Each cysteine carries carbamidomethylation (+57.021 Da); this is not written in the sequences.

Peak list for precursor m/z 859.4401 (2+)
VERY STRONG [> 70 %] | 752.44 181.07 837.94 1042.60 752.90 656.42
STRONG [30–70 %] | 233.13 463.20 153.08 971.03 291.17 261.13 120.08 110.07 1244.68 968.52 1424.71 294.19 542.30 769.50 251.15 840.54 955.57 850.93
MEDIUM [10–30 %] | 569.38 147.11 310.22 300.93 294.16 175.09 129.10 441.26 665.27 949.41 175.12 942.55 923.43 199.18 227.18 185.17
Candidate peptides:
- [Carbamyl]-HLNDNITDPITFFK 0.80
Fragment annotation: y1+ +K = 147.11, y3+ +FF = 441.26, y4+ +T = 542.30, y6+ +PI = 752.44, y8+ +TD = 968.52, y12+ = 1424.71, b1+ +[Carbamyl]-H = 181.07, b2+ +L = 294.16, y1-H2O+ = 129.10, b8-NH3+ = 949.41, a1+ = 153.08, parent-NH3++ = 850.93, imm(H) = 110.07, imm(F) = 120.08

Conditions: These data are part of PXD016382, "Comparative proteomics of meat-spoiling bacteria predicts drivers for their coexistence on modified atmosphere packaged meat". Protease: trypsin. Recorded with HCD fragmentation (instrument: Q Exactive HF-X).